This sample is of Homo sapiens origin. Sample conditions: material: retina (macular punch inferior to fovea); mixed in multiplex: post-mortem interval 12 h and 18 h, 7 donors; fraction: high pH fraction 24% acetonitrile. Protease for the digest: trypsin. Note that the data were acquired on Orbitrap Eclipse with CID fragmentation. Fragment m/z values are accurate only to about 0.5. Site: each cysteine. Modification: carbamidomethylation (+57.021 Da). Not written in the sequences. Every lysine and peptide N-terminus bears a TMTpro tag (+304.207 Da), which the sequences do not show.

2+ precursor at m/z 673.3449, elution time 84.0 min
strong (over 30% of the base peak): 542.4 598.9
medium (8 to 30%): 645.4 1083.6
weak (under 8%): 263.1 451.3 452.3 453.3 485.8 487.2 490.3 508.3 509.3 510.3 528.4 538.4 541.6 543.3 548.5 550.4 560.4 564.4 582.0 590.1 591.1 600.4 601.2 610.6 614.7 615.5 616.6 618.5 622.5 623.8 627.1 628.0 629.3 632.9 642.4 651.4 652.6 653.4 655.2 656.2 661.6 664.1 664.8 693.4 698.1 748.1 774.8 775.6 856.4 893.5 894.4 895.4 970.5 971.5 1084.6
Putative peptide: EQMYNILM
Posterior probability: 70%
Observed mass: 1344.675 Da
Peak assignments: b6+ = 1083.6 | b5+ = 970.5 | b6+ iso1 = 1084.6 | y2+ = 263.1 | b4+ = 856.4 | y7-H2O+ = 894.4 | b5+ iso1 = 971.5